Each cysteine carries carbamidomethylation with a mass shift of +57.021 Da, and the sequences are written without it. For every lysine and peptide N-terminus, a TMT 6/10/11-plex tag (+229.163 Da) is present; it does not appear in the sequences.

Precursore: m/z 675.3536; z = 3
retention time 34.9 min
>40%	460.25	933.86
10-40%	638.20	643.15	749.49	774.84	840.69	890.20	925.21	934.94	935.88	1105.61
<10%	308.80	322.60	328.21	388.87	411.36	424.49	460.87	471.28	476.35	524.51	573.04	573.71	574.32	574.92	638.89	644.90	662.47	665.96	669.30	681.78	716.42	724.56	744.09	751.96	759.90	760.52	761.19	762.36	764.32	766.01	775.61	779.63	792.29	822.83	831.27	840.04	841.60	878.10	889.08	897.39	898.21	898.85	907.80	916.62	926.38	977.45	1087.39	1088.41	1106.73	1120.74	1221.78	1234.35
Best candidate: GKCDQVESWMVAR (almost certain)
Elemental formula: C81[13C]8H144N22[15N]2O25S2
Theoretical neutral mass: 2023.0385 Da
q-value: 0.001
Source protein: Spectrin alpha chain, erythrocytic 1 (Spta1, P08032)
Location: 1400-1412
Protein's organism: Mus musculus
Precursor neutral mass: 2023.039 Da
Residues the ladder does not order: G1-D4, V6-E7, A12-R13
Peak annotations: y4 at 476.35; y5 at 662.47; y6 at 749.49; y8 at 977.45; y9 at 1105.61; b4²⁺ at 460.25; b5²⁺ at 524.51; b7²⁺ at 638.20; b9²⁺ at 774.84; b10²⁺ at 840.69; b11²⁺ at 890.20; y3-NH3 at 328.21; b8²⁺ or y11-H2O²⁺ at 681.78; y9 M+1 at 1106.73

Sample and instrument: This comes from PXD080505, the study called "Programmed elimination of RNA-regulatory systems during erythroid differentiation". Species in the dataset: Homo sapiens and Mus musculus. The sample: material: sorted blood reticulocytes; method: TMT multiplexed, SPS-MS3 with FAIMS; fraction: BPRP fraction 08. Enzyme used for proteolysis: trypsin. How were the ions fragmented? By CID. The fragment scans are low resolution (about ±0.5 m/z).